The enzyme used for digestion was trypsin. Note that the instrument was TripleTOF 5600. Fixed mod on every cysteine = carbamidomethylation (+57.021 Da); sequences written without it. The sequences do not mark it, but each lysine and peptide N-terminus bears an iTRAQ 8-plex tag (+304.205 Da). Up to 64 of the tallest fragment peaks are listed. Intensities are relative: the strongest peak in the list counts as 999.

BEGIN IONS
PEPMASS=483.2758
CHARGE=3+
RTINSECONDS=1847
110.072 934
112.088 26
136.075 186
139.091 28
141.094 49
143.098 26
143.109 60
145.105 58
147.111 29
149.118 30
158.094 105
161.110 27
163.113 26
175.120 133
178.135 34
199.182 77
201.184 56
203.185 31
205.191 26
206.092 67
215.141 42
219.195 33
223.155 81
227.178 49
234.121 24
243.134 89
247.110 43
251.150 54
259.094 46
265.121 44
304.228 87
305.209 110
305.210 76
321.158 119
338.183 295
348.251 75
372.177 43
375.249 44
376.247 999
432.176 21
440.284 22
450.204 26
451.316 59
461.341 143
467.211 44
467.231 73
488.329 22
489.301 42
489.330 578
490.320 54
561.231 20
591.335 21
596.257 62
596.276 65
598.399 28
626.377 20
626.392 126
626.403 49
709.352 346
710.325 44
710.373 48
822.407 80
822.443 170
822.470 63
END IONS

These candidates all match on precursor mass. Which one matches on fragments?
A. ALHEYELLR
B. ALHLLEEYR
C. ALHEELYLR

Answer: B
The b and y ions that match come to 5 for A, 9 for B and 5 for C.

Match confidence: 0.99
Peak assignments:
- 110.07: immonium H
- 112.09: immonium R-NH3
- 136.08: immonium Y
- 158.09: y1-NH3+
- 175.12: y1+
- 199.18: int(LL-CO)
- 215.14: int(LE-CO)
- 223.16: int(LH-CO)
- 227.18: int(LL)
- 243.13: int(LE)
- 251.15: int(LH)
- 259.09: int(EE)
- 321.16: y2-NH3+
- 338.18: y2+
- 348.25: a1+
- 372.18: int(LEE)
- 376.25: b1+
- 450.20: y3-NH3+
- 461.34: a2+
- 467.23: y3+
- 489.33: b2+
- 596.28: y4+
- 598.40: a3+
- 626.39: b3+
- 709.35: y5+
- 822.44: y6+